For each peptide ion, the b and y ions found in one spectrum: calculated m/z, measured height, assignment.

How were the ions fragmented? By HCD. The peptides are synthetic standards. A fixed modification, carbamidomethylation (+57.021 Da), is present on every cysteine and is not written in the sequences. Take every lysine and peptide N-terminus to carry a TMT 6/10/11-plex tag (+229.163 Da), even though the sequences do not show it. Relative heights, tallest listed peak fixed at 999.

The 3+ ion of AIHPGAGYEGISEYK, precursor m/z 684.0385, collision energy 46
1. 276.1788 [230] b3(2+)
2. 301.2073 [759] b1
3. 324.7052 [70] b4(2+)
4. 353.2159 [350] b5(2+)
5. 376.2757 [290] y1
6. 388.7345 [140] b6(2+)
7. 414.2914 [999] b2
8. 417.2452 [190] b7(2+)
9. 498.7769 [10] b8(2+)
10. 539.3391 [240] y2
11. 551.3503 [919] b3
12. 668.3817 [70] y3
13. 705.4245 [30] b5
14. 755.4137 [180] y4
15. 776.4617 [20] b6
16. 833.4831 [20] b7
17. 868.4977 [20] y5
18. 925.5192 [40] y6
19. 1054.5618 [10] y7

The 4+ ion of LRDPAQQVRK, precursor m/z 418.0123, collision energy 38
1. 250.1813 [290] b2(2+)
2. 307.6948 [999] b3(2+)
3. 343.2543 [100] b1
4. 356.2212 [110] b4(2+)
5. 376.2757 [400] y1
6. 380.2556 [70] y4(2+)
7. 391.7397 [150] b5(2+)
8. 444.2849 [140] y5(2+)
9. 455.7690 [170] b6(2+)
10. 479.8034 [130] y6(2+)
11. 519.7983 [90] b7(2+)
12. 528.3298 [460] y7(2+)

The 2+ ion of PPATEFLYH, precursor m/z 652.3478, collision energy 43
1. 156.0768 [999] y1
2. 319.1401 [120] y2
3. 327.2230 [30] b1
4. 495.3128 [100] b3
5. 596.3605 [170] b4
6. 725.4031 [839] b5
7. 872.4716 [410] b6
8. 985.5556 [90] b7

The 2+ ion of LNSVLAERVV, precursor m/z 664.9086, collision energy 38
1. 217.1547 [111] y2
2. 343.2543 [444] b1
3. 373.2558 [444] y3
4. 457.2972 [222] b2
5. 544.3292 [333] b3
6. 556.8349 [999] b8(2+)
7. 573.3355 [111] y5
8. 606.3691 [166] b9(2+)
9. 643.3976 [611] b4
10. 686.4196 [166] y6
11. 756.4817 [500] b5
12. 785.4880 [111] y7
13. 827.5188 [278] b6
14. 872.5200 [111] y8
15. 956.5614 [166] b7
16. 986.5629 [333] y9

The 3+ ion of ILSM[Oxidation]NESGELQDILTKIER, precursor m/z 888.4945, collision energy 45
1. 175.1190 [470] y1
2. 304.1616 [90] y2
3. 343.2543 [999] b1
4. 387.7554 [30] y4(2+)
5. 417.2456 [90] y3
6. 438.2792 [40] y5(2+)
7. 456.3383 [639] b2
8. 494.8213 [50] y6(2+)
9. 543.3704 [529] b3
10. 551.3633 [250] y7(2+)
11. 608.8768 [30] y8(2+)
12. 672.9061 [40] y9(2+)
13. 690.4058 [130] b4
14. 729.4481 [60] y10(2+)
15. 774.5035 [90] y4
16. 804.4487 [60] b5
17. 822.4801 [50] y12(2+)
18. 865.9962 [20] y13(2+)
19. 875.5512 [180] y5
20. 933.4913 [40] b6
21. 988.6353 [200] y6
22. 1020.5233 [20] b7
23. 1077.5448 [30] b8
24. 1101.7194 [290] y7
25. 1206.5874 [30] b9
26. 1216.7462 [200] y8
27. 1344.8048 [130] y9
28. 1457.8889 [70] y10
29. 1586.9315 [10] y11
30. 1643.9530 [40] y12
31. 1730.9850 [30] y13